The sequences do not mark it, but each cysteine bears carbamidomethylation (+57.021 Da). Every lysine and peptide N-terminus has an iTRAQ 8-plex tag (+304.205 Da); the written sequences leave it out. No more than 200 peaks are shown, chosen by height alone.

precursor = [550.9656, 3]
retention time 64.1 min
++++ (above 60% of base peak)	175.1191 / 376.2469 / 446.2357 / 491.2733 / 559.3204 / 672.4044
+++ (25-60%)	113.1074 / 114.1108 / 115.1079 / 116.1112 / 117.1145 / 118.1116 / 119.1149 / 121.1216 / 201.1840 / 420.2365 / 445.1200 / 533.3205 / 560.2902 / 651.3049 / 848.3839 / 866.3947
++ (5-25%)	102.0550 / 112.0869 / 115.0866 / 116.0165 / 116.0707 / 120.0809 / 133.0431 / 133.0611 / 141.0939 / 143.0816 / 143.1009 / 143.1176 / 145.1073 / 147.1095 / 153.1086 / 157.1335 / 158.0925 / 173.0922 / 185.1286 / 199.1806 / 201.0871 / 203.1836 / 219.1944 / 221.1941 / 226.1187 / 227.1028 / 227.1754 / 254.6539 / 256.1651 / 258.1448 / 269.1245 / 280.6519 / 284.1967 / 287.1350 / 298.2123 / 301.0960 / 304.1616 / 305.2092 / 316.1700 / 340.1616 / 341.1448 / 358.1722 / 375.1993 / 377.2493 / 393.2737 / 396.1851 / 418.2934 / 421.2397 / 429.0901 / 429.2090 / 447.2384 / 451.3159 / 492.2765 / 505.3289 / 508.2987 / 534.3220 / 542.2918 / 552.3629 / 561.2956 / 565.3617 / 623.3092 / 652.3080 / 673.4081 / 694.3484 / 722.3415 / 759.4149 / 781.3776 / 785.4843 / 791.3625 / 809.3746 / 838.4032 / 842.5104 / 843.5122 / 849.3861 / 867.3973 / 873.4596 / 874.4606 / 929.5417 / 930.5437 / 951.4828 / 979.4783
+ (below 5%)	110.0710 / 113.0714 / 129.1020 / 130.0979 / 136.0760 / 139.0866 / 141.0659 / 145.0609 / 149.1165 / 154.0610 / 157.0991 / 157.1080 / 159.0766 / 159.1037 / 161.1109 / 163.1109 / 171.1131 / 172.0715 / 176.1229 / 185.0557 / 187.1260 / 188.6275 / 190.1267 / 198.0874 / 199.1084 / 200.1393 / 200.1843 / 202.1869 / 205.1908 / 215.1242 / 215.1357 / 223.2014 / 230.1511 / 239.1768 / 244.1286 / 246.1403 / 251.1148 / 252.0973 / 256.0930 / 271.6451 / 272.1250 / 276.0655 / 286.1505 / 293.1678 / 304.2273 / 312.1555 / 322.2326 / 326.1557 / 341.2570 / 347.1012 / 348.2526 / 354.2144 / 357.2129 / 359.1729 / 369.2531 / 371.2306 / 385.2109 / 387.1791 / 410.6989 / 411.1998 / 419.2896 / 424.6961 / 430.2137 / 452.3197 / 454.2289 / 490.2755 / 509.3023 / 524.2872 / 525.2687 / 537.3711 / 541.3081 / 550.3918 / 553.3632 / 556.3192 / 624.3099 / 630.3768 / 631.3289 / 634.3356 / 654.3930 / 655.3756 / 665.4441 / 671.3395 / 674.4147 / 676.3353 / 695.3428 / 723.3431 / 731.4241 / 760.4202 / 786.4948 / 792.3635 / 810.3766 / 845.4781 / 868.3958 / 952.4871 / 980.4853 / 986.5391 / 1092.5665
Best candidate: ADCASGILLAAER
Probability correct: 0.99
Not ruled out: none close
Elemental formula: C62[13C]7H119N20[15N]O23S
Monoisotopic mass: 1649.8714 Da
Bond coverage: 12 of 12
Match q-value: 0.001
Precursor neutral mass: 1649.875 Da
Residues whose order the peaks leave open: none
Identified fragments:
imm. E	102.06
imm. R-NH3	112.09
reporter	113.11
reporter	114.11
int AA-CO	115.09
reporter	115.11
reporter	116.11
reporter	117.11
reporter	118.11
reporter	119.11
reporter	121.12
imm. C(cam)	133.04
int AS-H2O	141.07
int AA	143.08
int GI-CO	143.12
int SG	145.06
y1-H2O	157.11
int LA-CO	157.13
y1-NH3	158.09
int AS	159.08
int GI	171.11
int AE-CO	173.09
y1	175.12
y1 M+1	176.12
int LA	185.13
int IL-CO	199.18
int IL-CO M+1	200.18
int AE	201.09
int IL	227.18
int LAA	256.17
int SGI	258.14
y5-NH3++	271.65
int AAE	272.13
int DC	276.07
int GIL	284.20
y2-H2O	286.15
y2-NH3	287.14
int LLA	298.21
y2	304.16
tag ion	305.21
int DCA	347.10
a1	348.25
y3-NH3	358.17
y3-NH3 M+1	359.17
int LLAA	369.25
int SGIL	371.23
y3	375.20
b1	376.25
b1 M+1	377.25
int LAAE	385.21
y4-NH3	429.21
y4-NH3 M+1	430.21
y4	446.24
y4 M+1	447.24
b2	491.27
b2 M+1	492.28
y5-H2O	541.31
y5-NH3	542.29
y5	559.32
a3	623.31
a3 M+1	624.31
b3	651.30
b3 M+1	652.31
y6-H2O	654.39
y6-NH3	655.38
y6	672.40
y6 M+1	673.41
y6 M+2	674.41
a4	694.35
a4 M+1	695.34
b4	722.34
b4 M+1	723.34
a5	781.38
y7	785.48
y7 M+1	786.49
b5-H2O	791.36
b5-H2O M+1	792.36
b5	809.37
b5 M+1	810.38
a6	838.40
y8	842.51
y8 M+1	843.51
b6-H2O	848.38
b6-H2O M+1	849.39
b6	866.39
b6 M+1	867.40
b6 M+2	868.40
y9	929.54
y9 M+1	930.54
a7	951.48
a7 M+1	952.49
b7	979.48
b7 M+1	980.49
b8	1092.57

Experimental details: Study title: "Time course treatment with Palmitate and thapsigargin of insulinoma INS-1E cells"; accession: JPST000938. The biological source of the sample is Rattus rattus. Proteins digested, iTRAQ 8-plex labelled, pooled, fractionated by liquid chromatography (fractions each run separately), analysed by LC-MS/MS on LTQ Orbitrap Velos. Digestion was done with trypsin. Tandem mass spectra were obtained on LTQ Orbitrap Velos by means of HCD fragmentation.